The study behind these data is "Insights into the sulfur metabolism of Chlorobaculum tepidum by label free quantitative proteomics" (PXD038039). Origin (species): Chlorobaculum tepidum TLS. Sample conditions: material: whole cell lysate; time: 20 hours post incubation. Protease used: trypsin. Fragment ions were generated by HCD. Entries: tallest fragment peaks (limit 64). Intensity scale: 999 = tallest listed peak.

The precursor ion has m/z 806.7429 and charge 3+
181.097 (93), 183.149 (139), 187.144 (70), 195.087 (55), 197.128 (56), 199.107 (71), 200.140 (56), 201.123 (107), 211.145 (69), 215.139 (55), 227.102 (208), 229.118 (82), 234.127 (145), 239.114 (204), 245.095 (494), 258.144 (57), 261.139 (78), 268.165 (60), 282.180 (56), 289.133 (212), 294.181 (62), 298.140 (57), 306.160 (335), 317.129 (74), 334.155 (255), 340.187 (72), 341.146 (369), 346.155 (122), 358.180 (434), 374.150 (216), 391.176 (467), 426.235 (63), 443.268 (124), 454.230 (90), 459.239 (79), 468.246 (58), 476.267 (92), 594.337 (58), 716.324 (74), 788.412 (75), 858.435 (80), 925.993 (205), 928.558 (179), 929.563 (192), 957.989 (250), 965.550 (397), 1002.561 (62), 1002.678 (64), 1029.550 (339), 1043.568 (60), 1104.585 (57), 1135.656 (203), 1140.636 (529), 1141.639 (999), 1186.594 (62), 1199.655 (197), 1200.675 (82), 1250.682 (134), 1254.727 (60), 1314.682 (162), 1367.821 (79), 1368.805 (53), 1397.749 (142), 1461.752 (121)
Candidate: WFGIPENLFDGLPGRPNM[+15.9949]ITK, probability 0.90
Mods: oxidation on M18; Elemental formula: C112H168N28O30S; Calculated monoisotopic mass: 2417.2202 Da; Mass error: -5.5 ppm; Intensity explained: 38%; Backbone bonds with an ion: 7 of 20; Precursor neutral mass: 2417.207 Da
Annotated peaks:
181.097 93 ?
183.149 139 ?
187.144 70 ?
195.087 55 ?
197.128 56 ?
199.107 71 ?
200.140 56 ?
201.123 107 ?
211.145 69 ?
215.139 55 ?
227.102 208 ?
229.118 82 ?
234.127 145 ?
239.114 204 ?
245.095 494 ?
258.144 57 ?
261.139 78 ?
268.165 60 internal GIP
282.180 56 ?
289.133 212 ?
294.181 62 ?
298.140 57 ?
306.160 335 a(2)
317.129 74 ?
334.155 255 b(2)
340.187 72 internal IPE
341.146 369 internal PEN
346.155 122 ?
358.180 434 ?
374.150 216 ?
391.176 467 b(3)
426.235 63 ?
443.268 124 ?
454.230 90 internal IPEN
459.239 79 ?
468.246 58 ?
476.267 92 ?
594.337 58 ?
716.324 74 internal PENLFD
788.412 75 ?
858.435 80 ?
925.993 205 y(17)-CH4SO(2+)
928.558 179 ?
929.563 192 ?
957.989 250 y(17)(2+)
965.550 397 y(9)-CH4SO
1002.561 62 ?
1002.678 64 ?
1029.550 339 y(9)
1043.568 60 ?
1104.585 57 ?
1135.656 203 y(11)-CH4SO
1140.636 529 ?
1141.639 999 ?
1186.594 62 ?
1199.655 197 y(11)
1200.675 82 ?
1250.682 134 y(12)-CH4SO
1254.727 60 ?
1314.682 162 y(12)
1367.821 79 ?
1368.805 53 ?
1397.749 142 y(13)-CH4SO
1461.752 121 y(13)